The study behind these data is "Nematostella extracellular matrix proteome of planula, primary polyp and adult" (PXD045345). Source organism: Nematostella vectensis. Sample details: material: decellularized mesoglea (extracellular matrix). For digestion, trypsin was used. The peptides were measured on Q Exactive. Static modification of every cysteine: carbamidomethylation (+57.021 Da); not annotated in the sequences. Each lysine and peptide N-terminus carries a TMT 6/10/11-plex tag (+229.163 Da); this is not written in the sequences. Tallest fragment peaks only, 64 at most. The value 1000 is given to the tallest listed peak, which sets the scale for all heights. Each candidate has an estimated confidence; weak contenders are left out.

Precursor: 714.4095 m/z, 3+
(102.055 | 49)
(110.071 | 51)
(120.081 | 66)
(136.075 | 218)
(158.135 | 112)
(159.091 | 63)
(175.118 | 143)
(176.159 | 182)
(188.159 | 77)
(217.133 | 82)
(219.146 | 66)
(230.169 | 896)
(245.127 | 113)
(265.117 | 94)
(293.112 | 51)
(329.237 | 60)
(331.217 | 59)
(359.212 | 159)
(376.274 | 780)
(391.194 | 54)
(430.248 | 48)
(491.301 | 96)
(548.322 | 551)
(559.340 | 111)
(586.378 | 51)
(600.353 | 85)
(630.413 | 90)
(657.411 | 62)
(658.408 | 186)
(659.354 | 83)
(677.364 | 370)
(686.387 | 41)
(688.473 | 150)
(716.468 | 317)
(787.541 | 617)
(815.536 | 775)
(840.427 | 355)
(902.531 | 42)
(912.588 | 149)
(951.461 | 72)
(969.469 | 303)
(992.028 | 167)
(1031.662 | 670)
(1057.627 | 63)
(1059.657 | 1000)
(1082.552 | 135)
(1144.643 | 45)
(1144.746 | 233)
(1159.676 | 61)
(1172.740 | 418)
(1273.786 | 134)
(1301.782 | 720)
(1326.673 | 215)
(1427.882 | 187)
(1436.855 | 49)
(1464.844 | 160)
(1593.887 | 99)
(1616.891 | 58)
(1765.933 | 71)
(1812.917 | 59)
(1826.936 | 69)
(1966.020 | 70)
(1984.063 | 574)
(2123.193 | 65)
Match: EKVPFIEYQ[Deamidated]GDK 99%
Mods: deamidation on Q9
Elemental formula: C91[13C]12H160N17[15N]3O28
Monoisotopic mass: 2140.2025 Da
Mass error: +2.0 ppm
Bond coverage: 11 of 11
Taxon: Nematostella vectensis
Peak labels: 102.055 is immonium E, 120.081 is immonium F, 136.075 is immonium Y, 217.133 is internal PF-CO, 230.169 is cleaved tag, 245.127 is internal PF, 265.117 is internal EY-CO, 293.112 is internal EY, 331.217 is a1, 359.212 is b1, 376.274 is y1, 491.301 is y2, 548.322 is y3, 659.354 is y4-H2O, 677.364 is y4, 688.473 is a2, 716.468 is b2, 787.541 is a3, 815.536 is b3, 840.427 is y5, 912.588 is b4, 951.461 is y6-H2O, 969.469 is y6, 1031.662 is a5, 1059.657 is b5, 1082.552 is y7, 1144.746 is a6, 1172.740 is b6, 1273.786 is a7, 1301.782 is b7, 1326.673 is y9, 1436.855 is a8, 1464.844 is b8, 1593.887 is b9, 1765.933 is b11